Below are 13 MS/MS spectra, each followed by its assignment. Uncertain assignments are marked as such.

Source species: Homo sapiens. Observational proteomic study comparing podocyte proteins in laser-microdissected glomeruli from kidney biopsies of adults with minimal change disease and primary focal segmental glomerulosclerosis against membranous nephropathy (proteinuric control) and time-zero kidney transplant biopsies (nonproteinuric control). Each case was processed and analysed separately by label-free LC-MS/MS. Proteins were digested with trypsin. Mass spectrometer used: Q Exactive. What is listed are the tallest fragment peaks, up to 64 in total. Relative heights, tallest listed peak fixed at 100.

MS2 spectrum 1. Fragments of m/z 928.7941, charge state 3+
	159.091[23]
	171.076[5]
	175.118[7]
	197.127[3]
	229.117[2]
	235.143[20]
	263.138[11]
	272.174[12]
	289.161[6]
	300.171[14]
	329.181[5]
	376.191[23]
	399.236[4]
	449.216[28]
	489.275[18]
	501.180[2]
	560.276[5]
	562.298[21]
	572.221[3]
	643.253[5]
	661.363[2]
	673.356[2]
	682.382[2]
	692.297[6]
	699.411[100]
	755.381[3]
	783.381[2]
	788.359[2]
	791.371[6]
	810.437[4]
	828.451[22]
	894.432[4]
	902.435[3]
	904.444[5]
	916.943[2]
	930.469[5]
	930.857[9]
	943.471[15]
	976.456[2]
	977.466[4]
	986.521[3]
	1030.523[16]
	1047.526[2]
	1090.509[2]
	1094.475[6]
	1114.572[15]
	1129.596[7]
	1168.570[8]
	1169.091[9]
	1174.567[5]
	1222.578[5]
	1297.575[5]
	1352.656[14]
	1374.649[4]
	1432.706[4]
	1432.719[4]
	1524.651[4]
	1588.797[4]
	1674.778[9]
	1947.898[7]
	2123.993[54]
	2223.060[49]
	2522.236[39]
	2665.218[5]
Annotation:
| m/z | ion |
|---|---|
| 175.118 | y1 |
| 289.161 | y2 |
| 376.191 | y3 |
| 489.275 | y4 |
| 699.411 | y6 |
| 828.451 | y7 |
| 943.471 | y8 |
| 1094.475 | y9 |
| 1222.578 | y10 |
| 1432.706 | y12 |
| 1588.797 | y13 |
| 2123.993 | y17 |
| 2223.060 | y18 |
| 1168.570 | y19++ |
| 2522.236 | y20 |
| 263.138 | b2 |
| 449.216 | b3 |
| 562.298 | b4 |
| 661.363 | b5 |
| 1352.656 | b10 |
| 682.382 | y6-NH3 |
| 810.437 | y7-H2O |
| 235.143 | a2 |
| 272.174 | internal WL-CO |
| 300.171 | internal WL |
| 399.236 | internal VWL |
| 159.091 | imm W |
Suggested sequence: YVWLVYEQDRPLKC[+47.9847]DEPILSNR [fairly high, 90%]
Matched intensity: 74%
Source protein: Phosphatidylethanolamine-binding protein 1 (PEBP1, P30086)
Residues whose order the peaks leave open: Y1-V2, Y6-D9, P11-L12, P17-I18

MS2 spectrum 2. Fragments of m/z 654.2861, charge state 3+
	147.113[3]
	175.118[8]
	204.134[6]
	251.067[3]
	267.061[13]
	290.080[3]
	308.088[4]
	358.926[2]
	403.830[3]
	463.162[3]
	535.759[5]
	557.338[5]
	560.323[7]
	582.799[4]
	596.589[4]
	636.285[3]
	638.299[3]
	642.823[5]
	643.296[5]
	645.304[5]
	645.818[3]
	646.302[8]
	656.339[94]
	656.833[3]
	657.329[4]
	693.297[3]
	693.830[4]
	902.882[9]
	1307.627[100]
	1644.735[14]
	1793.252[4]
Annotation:
| m/z | ion |
|---|---|
| 147.113 | y1 |
| 204.134 | y2 |
| 636.285 | y6 |
| 535.759 | y9++ |
| 643.296 | y12++ |
| 693.830 | y13++ |
| 1644.735 | y15 |
| 902.882 | y16++ |
Suggested sequence: GVC[+57.0215]EETSGAYEK[+14.0157]TDTDGK [very low, 30%]; or GVC[+57.0215]EETSGAYE[+14.0157]KTDTDGK [very low, 10%]; or something unlisted [low, 60%]
The fragments leave the site open.

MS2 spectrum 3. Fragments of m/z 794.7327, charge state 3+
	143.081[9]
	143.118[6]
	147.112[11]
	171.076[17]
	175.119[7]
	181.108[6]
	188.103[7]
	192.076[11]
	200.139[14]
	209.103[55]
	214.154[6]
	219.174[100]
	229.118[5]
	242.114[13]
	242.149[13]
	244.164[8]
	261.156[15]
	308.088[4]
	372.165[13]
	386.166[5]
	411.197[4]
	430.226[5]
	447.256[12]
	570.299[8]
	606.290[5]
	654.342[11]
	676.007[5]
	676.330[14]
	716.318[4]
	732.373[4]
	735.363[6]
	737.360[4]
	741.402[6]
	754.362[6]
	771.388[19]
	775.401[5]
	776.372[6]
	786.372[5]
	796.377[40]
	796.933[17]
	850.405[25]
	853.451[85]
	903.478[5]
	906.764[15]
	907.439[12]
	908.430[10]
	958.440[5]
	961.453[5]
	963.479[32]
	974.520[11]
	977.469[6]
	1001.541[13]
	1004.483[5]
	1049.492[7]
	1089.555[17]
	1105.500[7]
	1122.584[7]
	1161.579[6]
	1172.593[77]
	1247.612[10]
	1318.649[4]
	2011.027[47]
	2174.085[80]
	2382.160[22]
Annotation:
| m/z | ion |
|---|---|
| 147.112 | y1 |
| 261.156 | y2 |
| 447.256 | y4 |
| 775.401 | y13++ |
| 2011.027 | y18 |
| 2174.085 | y19 |
| 209.103 | b2 |
| 372.165 | b3 |
| 961.453 | b9 |
| 430.226 | y4-NH3 |
| 716.318 | b7-H2O |
| 181.108 | a2 |
Suggested sequence: AHYGGFTVQNEANK[+14.0157]YQISVNK [very low, 30%]; or AHYGGFTVQNE[+14.0157]ANKYQISVNK [very low, 10%]; or something unlisted [low, 60%]
The fragments leave the site open.

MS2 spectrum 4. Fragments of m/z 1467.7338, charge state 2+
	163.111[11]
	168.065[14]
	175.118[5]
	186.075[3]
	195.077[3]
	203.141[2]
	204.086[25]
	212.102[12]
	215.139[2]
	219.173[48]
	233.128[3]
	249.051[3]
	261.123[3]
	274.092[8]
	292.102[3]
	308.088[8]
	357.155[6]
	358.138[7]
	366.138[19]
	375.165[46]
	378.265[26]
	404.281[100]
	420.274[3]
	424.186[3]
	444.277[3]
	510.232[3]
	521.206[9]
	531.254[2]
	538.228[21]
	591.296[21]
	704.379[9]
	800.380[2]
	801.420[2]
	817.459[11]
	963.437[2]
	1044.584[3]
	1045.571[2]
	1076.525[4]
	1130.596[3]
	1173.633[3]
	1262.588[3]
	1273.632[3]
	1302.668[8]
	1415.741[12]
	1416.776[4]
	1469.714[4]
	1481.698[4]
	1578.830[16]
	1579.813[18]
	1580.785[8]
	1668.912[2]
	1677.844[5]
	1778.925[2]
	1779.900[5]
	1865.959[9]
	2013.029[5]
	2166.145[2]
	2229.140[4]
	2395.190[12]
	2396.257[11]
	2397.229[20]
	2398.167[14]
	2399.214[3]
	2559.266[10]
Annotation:
| m/z | ion |
|---|---|
| 591.296 | y5 |
| 704.379 | y6 |
| 817.459 | y7 |
| 1044.584 | y9 |
| 1173.633 | y10 |
| 1302.668 | y11 |
| 1415.741 | y12 |
| 1578.830 | y13 |
| 1778.925 | y15 |
| 1865.959 | y16 |
| 2013.029 | y17 |
| 2559.266 | y22 |
| 212.102 | b2 |
| 375.165 | b3 |
| 538.228 | b4 |
| 195.077 | b2-NH3 |
| 357.155 | b3-H2O |
| 358.138 | b3-NH3 |
| 521.206 | b4-NH3 |
| 510.232 | a4 |
| 424.186 | internal PYY |
| 531.254 | internal PATNF |
Suggested sequence: NPYYPATNFSTVYLEENILISDLEK selected as M+1 [high, 98%]
Matched intensity: 34%
Source protein: Secretory phospholipase A2 receptor (PLA2R1, Q13018)
Residues whose order the peaks leave open: N1-P2, P5-N8, T11-V12, N17-I18, S21-K25

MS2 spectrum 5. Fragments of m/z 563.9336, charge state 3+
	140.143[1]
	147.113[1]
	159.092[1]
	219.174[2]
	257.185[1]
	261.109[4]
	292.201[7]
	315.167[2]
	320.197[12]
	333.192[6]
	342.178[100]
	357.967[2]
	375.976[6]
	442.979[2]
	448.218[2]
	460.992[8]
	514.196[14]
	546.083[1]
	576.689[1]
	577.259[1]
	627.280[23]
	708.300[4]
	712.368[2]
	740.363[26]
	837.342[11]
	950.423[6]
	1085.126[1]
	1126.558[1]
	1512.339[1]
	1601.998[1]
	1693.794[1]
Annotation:
| m/z | ion |
|---|---|
| 147.113 | y1 |
| 333.192 | y2 |
| 448.218 | y3 |
| 577.259 | y4 |
| 708.300 | y5 |
| 837.342 | y6 |
| 950.423 | y7 |
| 514.196 | b5 |
| 627.280 | b6 |
| 740.363 | b7 |
| 712.368 | a7 |
| 159.092 | imm W |
Suggested sequence: M[+15.9949]GPT[-18.0106]ELLIEMEDWK [low, 40%]; or M[+15.9949]GPTE[-18.0106]LLIEMEDWK [very low, 35%]; or MGP[+15.9949]T[-18.0106]ELLIEMEDWK [very low, 10%]; or something unlisted [very low, 15%]
The fragments leave the site open.
Source protein: Fibrinogen beta chain (FGB, P02675)

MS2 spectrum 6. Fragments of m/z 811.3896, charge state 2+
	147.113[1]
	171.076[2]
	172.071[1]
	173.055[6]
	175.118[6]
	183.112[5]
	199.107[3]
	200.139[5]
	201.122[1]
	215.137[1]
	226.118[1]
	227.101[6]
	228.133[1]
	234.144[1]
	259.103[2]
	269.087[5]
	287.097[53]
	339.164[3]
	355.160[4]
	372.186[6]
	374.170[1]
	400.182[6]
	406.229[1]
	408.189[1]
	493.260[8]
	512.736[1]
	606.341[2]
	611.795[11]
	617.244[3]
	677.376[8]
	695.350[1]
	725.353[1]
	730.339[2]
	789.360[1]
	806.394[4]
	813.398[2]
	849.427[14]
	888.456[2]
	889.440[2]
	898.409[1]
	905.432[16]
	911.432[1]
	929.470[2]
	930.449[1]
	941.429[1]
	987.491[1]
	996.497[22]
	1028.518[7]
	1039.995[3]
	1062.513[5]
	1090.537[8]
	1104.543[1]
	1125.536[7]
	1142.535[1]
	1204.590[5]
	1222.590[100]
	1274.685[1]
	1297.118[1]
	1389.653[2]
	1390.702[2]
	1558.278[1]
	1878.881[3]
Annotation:
| m/z | ion |
|---|---|
| 147.113 | y1 |
| 234.144 | y2 |
| 406.229 | y4 |
| 493.260 | y5 |
| 606.341 | y6 |
| 677.376 | y7 |
| 849.427 | y9 |
| 996.497 | y10 |
| 1125.536 | y11 |
| 1222.590 | y12 |
| 611.795 | y12++ |
| 173.055 | b2 |
| 287.097 | b3 |
| 400.182 | b4 |
| 1204.590 | y12-H2O |
| 269.087 | b3-H2O |
| 259.103 | a3 |
| 372.186 | a4 |
| 172.071 | internal GN |
| 183.112 | internal IS-H2O |
| 199.107 | internal PE-CO |
| 200.139 | internal NL-CO |
| 201.122 | internal IS |
| 227.101 | internal PE |
| 228.133 | internal NL |
| 374.170 | internal PEF |
Suggested sequence: N[+0.9840]GNLPEFGDAISTASK [fairly high, 90%]; or NGN[+0.9840]LPEFGDAISTASK [very low, 5%]
The fragments leave the site open.
Matched intensity: 74%
Source protein: Talin-1 (TLN1, Q9Y490)
Residues whose order the peaks leave open: N1-G2, G8-D9, T13-A14

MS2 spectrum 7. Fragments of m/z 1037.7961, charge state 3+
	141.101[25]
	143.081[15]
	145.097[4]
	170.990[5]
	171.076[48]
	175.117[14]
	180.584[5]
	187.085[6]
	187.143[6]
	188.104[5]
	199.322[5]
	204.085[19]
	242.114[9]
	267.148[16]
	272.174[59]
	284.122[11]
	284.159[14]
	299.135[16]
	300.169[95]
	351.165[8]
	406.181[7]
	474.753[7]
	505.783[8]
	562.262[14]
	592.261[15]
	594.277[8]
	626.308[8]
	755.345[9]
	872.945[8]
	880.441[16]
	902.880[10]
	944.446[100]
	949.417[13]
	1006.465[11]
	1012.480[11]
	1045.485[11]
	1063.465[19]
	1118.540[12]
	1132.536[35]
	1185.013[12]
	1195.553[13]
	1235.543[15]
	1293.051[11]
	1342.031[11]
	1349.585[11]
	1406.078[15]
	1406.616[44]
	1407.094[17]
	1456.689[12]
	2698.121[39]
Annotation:
| m/z | ion |
|---|---|
| 175.117 | y1 |
| 406.181 | y3 |
| 592.261 | y4 |
| 949.417 | y16++ |
| 1063.465 | y18++ |
| 1185.013 | y20++ |
| 1235.543 | y21++ |
| 1406.616 | y24++ |
| 300.169 | b2 |
| 272.174 | a2 |
Suggested sequence: LWLDNTENDLN[+0.9840]QGDDHGFSPLHWAC[+57.0215]R [low, 60%]; or LWLDNTENDLNQ[+0.9840]GDDHGFSPLHWAC[+57.0215]R [very low, 15%]; or something unlisted [very low, 25%]
The fragments leave the site open.

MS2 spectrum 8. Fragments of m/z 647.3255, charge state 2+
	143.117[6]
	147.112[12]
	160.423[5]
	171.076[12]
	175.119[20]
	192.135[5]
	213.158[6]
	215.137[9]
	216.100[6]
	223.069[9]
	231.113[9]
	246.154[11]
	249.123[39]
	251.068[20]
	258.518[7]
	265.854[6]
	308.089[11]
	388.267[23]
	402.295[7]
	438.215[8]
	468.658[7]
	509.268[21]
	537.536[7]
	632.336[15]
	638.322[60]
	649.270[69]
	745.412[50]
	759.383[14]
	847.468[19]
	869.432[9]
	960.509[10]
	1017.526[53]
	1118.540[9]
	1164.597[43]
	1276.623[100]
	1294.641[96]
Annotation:
| m/z | ion |
|---|---|
| 175.119 | y1 |
| 246.154 | y2 |
| 388.267 | y3 |
| 632.336 | y5 |
| 745.412 | y6 |
| 960.509 | y8 |
| 1017.526 | y9 |
| 509.268 | y9++ |
| 1164.597 | y10 |
| 249.123 | a2 |
| 638.322 | parent-H2O++ |
| 215.137 | internal TL |
Suggested sequence: EFGNTLEDK[+14.0157]AR [fairly high, 90%]
Matched intensity: 43%
Source protein: Apolipoprotein C-I (APOC1, P02654)
Residues whose order the peaks leave open: N4-T5, E7-D8

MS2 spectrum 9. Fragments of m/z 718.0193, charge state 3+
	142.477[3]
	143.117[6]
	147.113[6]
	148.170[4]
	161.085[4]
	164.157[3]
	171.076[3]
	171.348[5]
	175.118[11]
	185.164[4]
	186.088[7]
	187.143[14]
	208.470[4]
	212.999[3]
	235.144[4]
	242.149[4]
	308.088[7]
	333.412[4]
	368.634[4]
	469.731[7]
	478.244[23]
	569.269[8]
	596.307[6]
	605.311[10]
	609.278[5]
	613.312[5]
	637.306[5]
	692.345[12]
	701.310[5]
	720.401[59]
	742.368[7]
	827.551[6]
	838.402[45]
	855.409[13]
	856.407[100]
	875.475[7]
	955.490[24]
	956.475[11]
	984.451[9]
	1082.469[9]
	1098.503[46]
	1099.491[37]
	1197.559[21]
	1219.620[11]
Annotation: no ion series assigned
Suggested sequence: none found

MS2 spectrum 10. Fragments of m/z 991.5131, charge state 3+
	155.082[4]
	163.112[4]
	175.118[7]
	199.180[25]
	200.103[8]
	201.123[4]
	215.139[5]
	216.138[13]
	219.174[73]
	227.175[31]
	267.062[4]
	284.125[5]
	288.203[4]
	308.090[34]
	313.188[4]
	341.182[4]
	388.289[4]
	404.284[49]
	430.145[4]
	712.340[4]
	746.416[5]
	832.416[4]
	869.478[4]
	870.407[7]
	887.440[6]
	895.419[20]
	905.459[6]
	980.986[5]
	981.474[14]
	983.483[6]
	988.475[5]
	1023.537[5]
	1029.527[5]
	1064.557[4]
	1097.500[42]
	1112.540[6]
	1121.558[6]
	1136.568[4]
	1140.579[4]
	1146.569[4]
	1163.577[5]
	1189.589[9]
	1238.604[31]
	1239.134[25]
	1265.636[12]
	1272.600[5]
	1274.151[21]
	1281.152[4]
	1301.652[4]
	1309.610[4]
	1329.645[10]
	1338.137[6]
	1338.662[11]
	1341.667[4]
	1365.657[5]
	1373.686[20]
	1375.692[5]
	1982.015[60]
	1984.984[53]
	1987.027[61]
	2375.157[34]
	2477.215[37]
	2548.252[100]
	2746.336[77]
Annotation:
| m/z | ion |
|---|---|
| 746.416 | y6 |
| 980.986 | y18++ |
| 2375.157 | y22 |
| 1238.604 | y23++ |
| 1274.151 | y24++ |
| 1338.137 | y25++ |
| 2746.336 | y26 |
| 1373.686 | y26++ |
| 227.175 | b2 |
| 1265.636 | y24-NH3++ |
| 1329.645 | y25-NH3++ |
| 199.180 | a2 |
| 313.188 | internal LAQ |
Suggested sequence: ILAQATSDLVNAIK[+14.0157]ADAEGESDLENSRK [very low, 15%]; or ILAQATSDLVNAIKADAE[+14.0157]GESDLENSRK [very low, 5%]; or ILAQATSDLVNAIKADAEGE[+14.0157]SDLENSRK [very low, 5%]; or something unlisted [medium, 75%]
The fragments leave the site open.

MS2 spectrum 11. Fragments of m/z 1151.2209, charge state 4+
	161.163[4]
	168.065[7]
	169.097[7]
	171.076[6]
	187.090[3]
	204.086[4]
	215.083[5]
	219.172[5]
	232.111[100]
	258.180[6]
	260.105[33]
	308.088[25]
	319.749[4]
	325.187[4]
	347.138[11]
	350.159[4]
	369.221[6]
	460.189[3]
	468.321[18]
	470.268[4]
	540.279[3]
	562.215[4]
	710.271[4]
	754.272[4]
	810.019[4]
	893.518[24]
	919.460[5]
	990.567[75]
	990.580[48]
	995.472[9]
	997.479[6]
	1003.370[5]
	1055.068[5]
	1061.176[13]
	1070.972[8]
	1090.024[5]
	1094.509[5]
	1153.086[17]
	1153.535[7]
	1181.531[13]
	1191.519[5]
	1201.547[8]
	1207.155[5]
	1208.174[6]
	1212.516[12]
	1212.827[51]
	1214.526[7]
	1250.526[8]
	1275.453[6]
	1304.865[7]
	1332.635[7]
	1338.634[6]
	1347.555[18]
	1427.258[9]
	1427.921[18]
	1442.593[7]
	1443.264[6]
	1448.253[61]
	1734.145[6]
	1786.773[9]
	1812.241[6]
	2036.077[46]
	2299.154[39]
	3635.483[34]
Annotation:
| m/z | ion |
|---|---|
| 369.221 | y3 |
| 470.268 | y4 |
| 893.518 | y8 |
| 990.567 | y9 |
| 3635.483 | y31 |
| 1212.516 | y31+++ |
| 1448.253 | y37+++ |
| 260.105 | b2 |
| 347.138 | b3 |
| 232.111 | a2 |
| 325.187 | internal PQV |
Suggested sequence: C[+57.0215]VSTN[+0.9840]MC[+57.0215]IPASFHC[+57.0215]DEESDC[+57.0215]PDRSDEFGC[+57.0215]M[+15.9949]PPQVVTPPR [very low, 30%]; or C[+57.0215]VSTNMC[+57.0215]IPASFHC[+57.0215]DEESDC[+57.0215]PDRSDEFGC[+57.0215]M[+15.9949]PPQVVTPPR selected as M+1 [very low, 5%]; or something unlisted [medium, 65%]

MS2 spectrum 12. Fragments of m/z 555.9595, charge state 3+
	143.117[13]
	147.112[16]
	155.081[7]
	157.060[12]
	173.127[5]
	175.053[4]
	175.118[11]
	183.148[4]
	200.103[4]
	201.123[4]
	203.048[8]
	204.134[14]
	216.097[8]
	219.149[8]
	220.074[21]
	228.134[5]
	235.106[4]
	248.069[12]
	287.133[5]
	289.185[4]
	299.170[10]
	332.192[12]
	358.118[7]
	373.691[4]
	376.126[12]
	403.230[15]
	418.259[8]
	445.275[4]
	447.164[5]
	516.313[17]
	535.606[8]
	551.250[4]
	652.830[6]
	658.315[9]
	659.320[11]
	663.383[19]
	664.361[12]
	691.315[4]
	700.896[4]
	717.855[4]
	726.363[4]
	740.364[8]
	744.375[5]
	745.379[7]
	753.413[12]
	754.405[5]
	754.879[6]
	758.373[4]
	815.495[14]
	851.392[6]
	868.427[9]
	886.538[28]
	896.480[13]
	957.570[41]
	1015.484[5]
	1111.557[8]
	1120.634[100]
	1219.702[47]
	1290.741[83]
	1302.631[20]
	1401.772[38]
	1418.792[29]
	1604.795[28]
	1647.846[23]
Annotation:
| m/z | ion |
|---|---|
| 147.112 | y1 |
| 204.134 | y2 |
| 332.192 | y4 |
| 445.275 | y5 |
| 815.495 | y8 |
| 886.538 | y9 |
| 957.570 | y10 |
| 1120.634 | y11 |
| 1219.702 | y12 |
| 1290.741 | y13 |
| 1418.792 | y14 |
| 753.413 | y15++ |
| 248.069 | b2 |
| 376.126 | b3 |
| 447.164 | b4 |
| 1401.772 | y14-NH3 |
| 700.896 | y14-H2O++ |
| 358.118 | b3-H2O |
| 220.074 | a2 |
| 200.103 | internal QA |
| 216.097 | internal SQ |
| 235.106 | internal YA |
| 287.133 | internal SQA |
| 299.170 | internal QAV |
Suggested sequence: C[+57.0215]SQAVYAAEK[+14.0157]VIGAGK [medium, 70%]; or C[+57.0215]SQAVYAAE[+14.0157]KVIGAGK [very low, 20%]
The fragments leave the site open.
Source protein: Cysteine and glycine-rich protein 1 (CSRP1, P21291)

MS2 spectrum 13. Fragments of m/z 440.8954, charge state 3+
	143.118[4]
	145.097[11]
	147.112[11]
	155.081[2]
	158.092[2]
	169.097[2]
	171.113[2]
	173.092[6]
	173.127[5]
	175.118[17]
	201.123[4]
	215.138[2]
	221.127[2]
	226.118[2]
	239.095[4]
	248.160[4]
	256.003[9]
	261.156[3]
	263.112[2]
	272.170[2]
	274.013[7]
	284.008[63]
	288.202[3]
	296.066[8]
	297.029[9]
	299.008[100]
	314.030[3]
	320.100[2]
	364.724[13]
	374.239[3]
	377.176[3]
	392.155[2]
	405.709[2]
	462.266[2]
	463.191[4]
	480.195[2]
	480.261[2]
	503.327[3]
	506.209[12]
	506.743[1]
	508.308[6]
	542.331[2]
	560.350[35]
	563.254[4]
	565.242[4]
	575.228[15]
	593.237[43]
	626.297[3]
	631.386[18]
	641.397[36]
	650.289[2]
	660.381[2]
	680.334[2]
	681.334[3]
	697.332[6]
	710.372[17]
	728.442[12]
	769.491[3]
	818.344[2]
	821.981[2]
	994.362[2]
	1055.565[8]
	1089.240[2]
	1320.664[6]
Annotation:
| m/z | ion |
|---|---|
| 175.118 | y1 |
| 288.202 | y2 |
| 503.327 | y4 |
| 560.350 | y5 |
| 631.386 | y6 |
| 728.442 | y7 |
| 364.724 | y7++ |
| 506.209 | b4 |
| 593.237 | b5 |
| 818.344 | b8 |
| 158.092 | y1-NH3 |
| 575.228 | b5-H2O |
| 697.332 | b7-CH4SO |
| 565.242 | a5 |
| 1320.664 | parent |
| 226.118 | internal PAG |
Suggested sequence: M[+15.9949]QT[-18.0106]FSPAGSKLR [low, 45%]; or M[+15.9949]QTFS[-18.0106]PAGSKLR [low, 40%]
The fragments leave the site open.
Source protein: Laminin subunit alpha-5 (LAMA5, O15230)